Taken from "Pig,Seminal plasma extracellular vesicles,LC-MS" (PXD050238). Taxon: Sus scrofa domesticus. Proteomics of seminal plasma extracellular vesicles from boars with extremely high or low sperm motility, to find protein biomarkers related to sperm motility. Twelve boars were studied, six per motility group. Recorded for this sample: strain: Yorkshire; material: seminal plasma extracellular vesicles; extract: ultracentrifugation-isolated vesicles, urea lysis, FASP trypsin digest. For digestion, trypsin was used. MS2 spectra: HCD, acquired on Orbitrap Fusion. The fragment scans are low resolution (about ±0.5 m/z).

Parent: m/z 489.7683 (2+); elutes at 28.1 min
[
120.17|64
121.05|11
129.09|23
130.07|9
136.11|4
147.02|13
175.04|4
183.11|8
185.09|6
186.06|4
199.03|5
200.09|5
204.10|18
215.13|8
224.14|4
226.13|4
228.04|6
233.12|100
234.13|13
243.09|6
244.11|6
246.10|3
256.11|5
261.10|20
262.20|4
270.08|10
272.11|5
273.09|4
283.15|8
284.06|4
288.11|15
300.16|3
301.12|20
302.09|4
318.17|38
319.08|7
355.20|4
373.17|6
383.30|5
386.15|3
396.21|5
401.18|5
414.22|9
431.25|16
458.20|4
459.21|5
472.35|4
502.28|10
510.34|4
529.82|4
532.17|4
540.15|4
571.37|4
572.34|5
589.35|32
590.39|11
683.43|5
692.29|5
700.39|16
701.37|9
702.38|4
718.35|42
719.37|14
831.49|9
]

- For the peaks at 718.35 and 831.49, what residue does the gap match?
  The spacing of 113.14 matches leucine or isoleucine (L/I), whose residue mass is 113.08.

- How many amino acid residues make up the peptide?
  Number of residues: 9.

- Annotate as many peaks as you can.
  129.09 -> y1-H2O | 147.02 -> y1 | 204.10 -> y2 | 233.12 -> a2 | 243.09 -> b2-H2O | 261.10 -> b2 | 300.16 -> y3-H2O | 301.12 -> y3-NH3 | 318.17 -> y3 | 414.22 -> y4-NH3 | 431.25 -> y4 | 459.21 -> b4-H2O | 502.28 -> y5 | 571.37 -> y6-H2O | 572.34 -> y6-NH3 | 589.35 -> y6 | 590.39 -> y6 iso1 | 700.39 -> y7-H2O | 718.35 -> y7 | 719.37 -> y7 iso1 | 831.49 -> y8

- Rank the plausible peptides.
  FLESALNGK (confident)

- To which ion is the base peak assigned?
  The peak at m/z 233.12 is the ion a2, which here means the first 2 residues (FL), charge 1+, minus CO.

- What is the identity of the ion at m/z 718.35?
  The ion at m/z 718.35 is y7, corresponding to the last 7 residues (ESALNGK), charge 1+.